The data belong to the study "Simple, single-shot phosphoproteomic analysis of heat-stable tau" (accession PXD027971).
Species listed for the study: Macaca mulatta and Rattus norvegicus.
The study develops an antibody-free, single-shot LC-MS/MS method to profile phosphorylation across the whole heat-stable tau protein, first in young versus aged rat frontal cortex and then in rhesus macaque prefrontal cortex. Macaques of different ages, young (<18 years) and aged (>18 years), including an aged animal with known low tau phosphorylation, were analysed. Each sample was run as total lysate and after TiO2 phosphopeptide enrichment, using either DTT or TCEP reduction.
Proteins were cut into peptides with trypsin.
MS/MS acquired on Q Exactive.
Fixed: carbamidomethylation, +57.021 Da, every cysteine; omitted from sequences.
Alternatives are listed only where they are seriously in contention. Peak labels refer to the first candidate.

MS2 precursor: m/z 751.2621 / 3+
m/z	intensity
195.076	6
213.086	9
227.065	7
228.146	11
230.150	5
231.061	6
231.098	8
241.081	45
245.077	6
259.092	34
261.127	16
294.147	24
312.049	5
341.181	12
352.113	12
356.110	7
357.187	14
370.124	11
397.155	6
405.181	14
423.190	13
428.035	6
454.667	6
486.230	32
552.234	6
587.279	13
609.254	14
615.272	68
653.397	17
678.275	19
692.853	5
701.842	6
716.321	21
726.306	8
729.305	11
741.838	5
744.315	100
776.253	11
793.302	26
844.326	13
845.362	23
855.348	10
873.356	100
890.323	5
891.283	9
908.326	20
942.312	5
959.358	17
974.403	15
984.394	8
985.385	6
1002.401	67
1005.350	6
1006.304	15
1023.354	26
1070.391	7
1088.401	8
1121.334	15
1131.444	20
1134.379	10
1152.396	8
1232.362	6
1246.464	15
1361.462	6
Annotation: 227.065 is internal-ED-H2O, 228.146 is b2, 230.150 is y2-CH4SO, 231.061 is internal-DD, 231.098 is internal-EE-CO, 241.081 is internal-EE-H2O, 245.077 is internal-ED, 259.092 is internal-EE, 294.147 is y2, 357.187 is b3, 397.155 is y7-H3PO4^2, 405.181 is y3-H2O, 423.190 is y3, 454.667 is y8-H3PO4^2, 486.230 is b4, 552.234 is y4, 587.279 is a5, 609.254 is y5, 615.272 is b5, 678.275 is y6-H3PO4, 716.321 is a6, 726.306 is b6-H2O, 744.315 is b6, 776.253 is y6, 793.302 is y7-H3PO4, 845.362 is a7, 855.348 is b7-H2O, 873.356 is b7, 891.283 is y7, 908.326 is y8-H3PO4, 942.312 is y8-CH4SO, 974.403 is a8, 984.394 is b8-H2O, 1002.401 is b8, 1006.304 is y8, 1023.354 is y9-H3PO4, 1121.334 is y9, 1131.444 is b9, 1152.396 is y10-H3PO4, 1232.362 is y10-H2O, 1246.464 is b10
Call: RAEEEEEEEDDDS(ph)GEEM(ox)K - 0.99
Mods: phosphorylation on S13 and oxidation on M17 | Elemental formula: C82H127N22O48PS | Intensity explained: 81% | Observed mass: 2250.764 Da | Residues whose order the peaks leave open: R1-A2, M17-K18